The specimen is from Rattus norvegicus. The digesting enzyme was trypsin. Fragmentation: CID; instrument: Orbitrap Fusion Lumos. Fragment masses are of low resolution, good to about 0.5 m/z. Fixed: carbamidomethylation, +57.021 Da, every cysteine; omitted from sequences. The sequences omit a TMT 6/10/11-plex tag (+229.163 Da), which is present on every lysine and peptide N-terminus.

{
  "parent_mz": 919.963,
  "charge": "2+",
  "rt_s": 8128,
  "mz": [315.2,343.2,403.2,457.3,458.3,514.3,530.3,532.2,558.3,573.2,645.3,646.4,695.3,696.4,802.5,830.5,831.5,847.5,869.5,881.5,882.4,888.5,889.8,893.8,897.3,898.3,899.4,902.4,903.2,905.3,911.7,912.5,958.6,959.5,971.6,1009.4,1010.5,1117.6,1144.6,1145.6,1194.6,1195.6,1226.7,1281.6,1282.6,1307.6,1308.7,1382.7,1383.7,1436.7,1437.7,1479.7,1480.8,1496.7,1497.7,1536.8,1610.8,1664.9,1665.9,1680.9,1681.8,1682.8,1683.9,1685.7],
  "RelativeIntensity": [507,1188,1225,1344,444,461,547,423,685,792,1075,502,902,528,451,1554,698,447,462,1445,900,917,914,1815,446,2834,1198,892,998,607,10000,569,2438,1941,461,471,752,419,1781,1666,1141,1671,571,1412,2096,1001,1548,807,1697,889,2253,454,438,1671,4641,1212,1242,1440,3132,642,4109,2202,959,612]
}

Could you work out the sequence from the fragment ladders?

Precursor m/z 919.963, charge 2+, neutral mass 1837.911 Da.

y ladder, starting at 19.018 for water plus a proton, read from the C-terminus:
y ion 403.2: +384.2 = an unassigned stretch
y ion 532.2: +129.0 = E
y ion 695.3: +163.1 = Y
y ion 881.5: +186.2 = W
y ion 1009.4: +127.9 = Q
y ion 1194.6: +185.2 = possibly A + N, or G + Q (order not shown)
y ion 1281.6: +87.0 = S
y ion 1382.7: +101.1 = T
y ion 1496.7: +114.0 = N
Last y -> MH+ (whole peptide): 342.2 = L/I with the terminal +229.16

Take a proton (1.007) as the start and read the b series from the N-terminus:
b1 343.2: +342.2 = L/I with the terminal +229.16
b2 457.3: +114.1 = N
b3 558.3: +101.0 = T
b4 645.3: +87.0 = S
b6 830.5: +185.2 = possibly A + N, or G + Q (order not shown)
b7 958.6: +128.1 = Q
b8 1144.6: +186.0 = W
b9 1307.6: +163.0 = Y
b10 1436.7: +129.1 = E
b12 1664.9: +228.2 = possibly D + L/I, or E + V, or M + P, or N + N (order not shown)
Mass difference, last b ion to MH+ minus H2O: 156.0 = R

Reading, N- to C-terminus: LNTS{185.2}QWYE{228.2}R (unresolved stretches are given as masses). Read L as L or I.

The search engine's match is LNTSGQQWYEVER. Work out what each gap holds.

- GQ: calculated 185.080, observed 185.2
- VE: calculated 228.111, observed 228.2
Its calculated mass is 1837.916 Da, and the precursor gives 1837.911.

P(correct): 99%
Assignments: 315.2: a1, 343.2: b1, 403.2: y3, 457.3: b2, 458.3: b2 isotope, 514.3: y4-18, 530.3: a3, 532.2: y4, 558.3: b3, 645.3: b4, 646.4: b4 isotope, 695.3: y5, 696.4: y5 isotope, 802.5: a6, 830.5: b6, 831.5: b6 isotope, 881.5: y6, 882.4: y6 isotope, 958.6: b7, 1009.4: y7, 1144.6: b8, 1194.6: y9, 1281.6: y10, 1307.6: b9, 1382.7: y11, 1436.7: b10, 1479.7: y12-17, 1480.8: y12-17 isotope, 1496.7: y12, 1664.9: b12